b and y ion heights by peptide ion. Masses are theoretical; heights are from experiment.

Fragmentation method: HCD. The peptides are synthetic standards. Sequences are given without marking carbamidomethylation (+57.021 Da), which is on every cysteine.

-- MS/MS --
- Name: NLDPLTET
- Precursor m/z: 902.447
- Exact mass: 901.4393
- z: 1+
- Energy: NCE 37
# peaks
	(120.07 3) <y1>
	(228.13 100) <b2>
	(249.11 8) <y2>
	(343.16 57) <b3>
	(350.16 18) <y3>
	(440.21 25) <b4>
	(463.24 3) <y4>
	(553.30 3) <b5>
	(560.29 24) <y5>
	(654.35 2) <b6>

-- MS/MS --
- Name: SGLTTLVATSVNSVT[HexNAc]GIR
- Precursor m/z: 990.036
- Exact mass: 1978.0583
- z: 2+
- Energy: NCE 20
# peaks
	(175.12 19) <y1>
	(345.22 11) <y3>
	(573.32 69) <b6>
	(649.35 17) <y4>
	(672.39 100) <b7>
	(743.43 69) <b8>
	(844.48 75) <b9>
	(949.49 68) <y7>
	(1030.58 21) <b11>
	(1048.56 53) <y8>
	(1135.60 48) <y9>
	(1236.64 53) <y10>
	(1307.68 68) <y11>
	(1406.75 46) <y12>

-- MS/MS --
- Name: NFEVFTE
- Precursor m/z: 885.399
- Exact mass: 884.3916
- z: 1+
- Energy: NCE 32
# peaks
	(249.11 10) <y2>
	(262.12 87) <b2>
	(391.16 100) <b3>
	(396.18 4) <y3>
	(490.23 19) <b4>

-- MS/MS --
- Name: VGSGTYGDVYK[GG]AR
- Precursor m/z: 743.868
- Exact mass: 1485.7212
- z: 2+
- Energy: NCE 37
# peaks
	(157.10 12) <b2>
	(175.12 17) <y1>
	(244.13 4) <b3>
	(246.16 10) <y2>
	(301.15 2) <b4>
	(488.29 15) <y3>
	(651.36 36) <y4>
	(737.31 2) <b8>
	(750.43 49) <y5>
	(865.45 28) <y6>
	(922.47 100) <y7>
	(1085.54 56) <y8>
	(1186.59 14) <y9>
	(1243.61 11) <y10>
	(1312.62 1) <b12>
	(1330.64 5) <y11>
	(1387.66 7) <y12>

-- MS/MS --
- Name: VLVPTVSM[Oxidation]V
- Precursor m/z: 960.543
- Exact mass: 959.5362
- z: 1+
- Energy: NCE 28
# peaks
	(213.16 7) <b2>
	(265.12 3) <y2>
	(312.23 5) <b3>
	(352.15 9) <y3>
	(451.22 5) <y4>
	(510.33 11) <b5>
	(609.40 7) <b6>
	(649.32 100) <y6>
	(696.43 2) <b7>
	(748.39 10) <y7>
	(843.46 3) <b8>

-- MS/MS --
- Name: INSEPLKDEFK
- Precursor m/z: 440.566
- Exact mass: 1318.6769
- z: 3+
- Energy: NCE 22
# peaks
	(147.11 2) <y1>
	(228.13 6) <b2>
	(294.18 8) <y2>
	(423.22 2) <y3>
	(438.74 15) <y7^2>
	(538.25 2) <y4>
	(546.78 37) <y9^2>
	(603.80 100) <y10^2>
	(666.35 2) <y5>
	(876.48 9) <y7>

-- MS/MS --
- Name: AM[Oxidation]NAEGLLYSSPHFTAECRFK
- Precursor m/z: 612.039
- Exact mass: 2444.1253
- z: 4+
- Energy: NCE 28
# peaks
	(147.11 2) <y1>
	(219.08 9) <b2>
	(333.12 6) <b3>
	(404.16 5) <b4>
	(431.55 2) <y10^3>
	(460.56 1) <y11^3>
	(489.57 2) <y12^3>
	(529.76 2) <y8^2>
	(533.20 2) <b5>
	(543.92 8) <y13^3>
	(581.62 4) <y14^3>
	(590.22 11) <b6>
	(598.29 8) <y9^2>
	(610.31 4) <y4>
	(638.32 2) <y16^3>
	(646.81 29) <y10^2>
	(681.33 2) <y17^3>
	(690.33 16) <y11^2>
	(703.31 19) <b7>
	(733.85 68) <y12^2>
	(739.36 2) <y5>
	(810.39 3) <y6>
	(815.38 100) <y13^2>
	(816.39 44) <b8>
	(871.92 41) <y14^2>
	(911.44 6) <y7>
	(928.46 4) <y15^2>
	(956.97 12) <y16^2>
	(1021.49 8) <y17^2>
	(1058.51 4) <y8>
	(1292.62 1) <y10>

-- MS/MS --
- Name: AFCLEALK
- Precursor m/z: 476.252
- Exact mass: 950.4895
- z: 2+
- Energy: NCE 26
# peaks
	(147.11 7) <y1>
	(219.11 20) <b2>
	(260.20 3) <y2>
	(331.23 7) <y3>
	(367.20 14) <y6^2>
	(379.14 8) <b3>
	(440.73 20) <y7^2>
	(460.28 10) <y4>
	(573.36 27) <y5>
	(692.31 1) <b6>
	(733.39 100) <y6>
	(880.46 6) <y7>

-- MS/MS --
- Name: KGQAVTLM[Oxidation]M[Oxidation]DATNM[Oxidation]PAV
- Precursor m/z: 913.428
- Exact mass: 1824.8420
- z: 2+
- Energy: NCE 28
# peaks
	(189.12 3) <y2>
	(286.18 100) <y3>
	(314.18 3) <b3>
	(385.22 5) <b4>
	(433.21 14) <y4>
	(484.29 30) <b5>
	(547.25 3) <y5>
	(554.26 3) <b10^2>
	(585.34 8) <b6>
	(589.78 4) <b11^2>
	(640.30 3) <b12^2>
	(648.30 2) <y6>
	(697.33 8) <b13^2>
	(698.42 13) <b7>
	(719.34 2) <y7>
	(770.84 66) <b14^2>
	(819.37 2) <b15^2>
	(845.45 6) <b8>
	(854.89 6) <b16^2>
	(992.49 2) <b9>
	(1107.52 4) <b10>
	(1128.44 3) <y10>
	(1178.55 7) <b11>
	(1279.60 6) <b12>
	(1393.65 7) <b13>
	(1540.68 7) <b14>